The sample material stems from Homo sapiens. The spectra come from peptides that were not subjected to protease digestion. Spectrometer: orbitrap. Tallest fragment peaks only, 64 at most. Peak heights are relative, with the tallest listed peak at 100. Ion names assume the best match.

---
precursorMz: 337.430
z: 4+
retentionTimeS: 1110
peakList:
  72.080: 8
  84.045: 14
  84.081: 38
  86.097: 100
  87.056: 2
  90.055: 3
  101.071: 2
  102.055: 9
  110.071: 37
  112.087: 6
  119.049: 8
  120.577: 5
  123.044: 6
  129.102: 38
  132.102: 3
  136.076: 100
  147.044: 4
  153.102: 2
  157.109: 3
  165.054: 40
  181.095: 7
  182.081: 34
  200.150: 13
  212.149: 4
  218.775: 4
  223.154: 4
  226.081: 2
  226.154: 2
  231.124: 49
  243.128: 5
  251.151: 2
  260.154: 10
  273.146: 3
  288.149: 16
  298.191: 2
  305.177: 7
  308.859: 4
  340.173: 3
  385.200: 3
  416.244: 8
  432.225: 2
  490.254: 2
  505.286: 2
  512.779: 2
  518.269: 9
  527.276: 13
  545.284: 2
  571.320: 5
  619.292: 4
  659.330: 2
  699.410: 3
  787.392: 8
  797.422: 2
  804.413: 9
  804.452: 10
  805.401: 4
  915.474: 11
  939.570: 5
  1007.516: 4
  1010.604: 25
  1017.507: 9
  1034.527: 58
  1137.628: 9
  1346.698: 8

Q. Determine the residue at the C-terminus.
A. It is tyrosine (Y).

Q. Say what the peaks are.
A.
136.076 imm(Y)
86.097 imm(L/I)
1034.527 b8-H2O
84.081 imm(K-NH3)
110.071 imm(H)
182.081 y1
288.149 b2
84.045 imm(E-H2O)
527.276 b4-H2O
915.474 b7
260.154 a2
102.055 imm(E)
518.269 b8-NH3²⁺
416.244 b3
787.392 b6
1346.698 prec
112.087 imm(R-NH3)
223.154 int(HI-CO)
273.146 b4²⁺
659.330 b5
87.056 imm(N)
432.225 y3
101.071 imm(Q)
251.151 int(HI)
545.284 b4

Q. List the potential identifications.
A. RMKENQKHIY (99%)

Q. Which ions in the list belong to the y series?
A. y1 and y3.

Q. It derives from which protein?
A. Heat shock protein HSP 90-alpha (HSP90AA1, P07900), residues 483 to 492.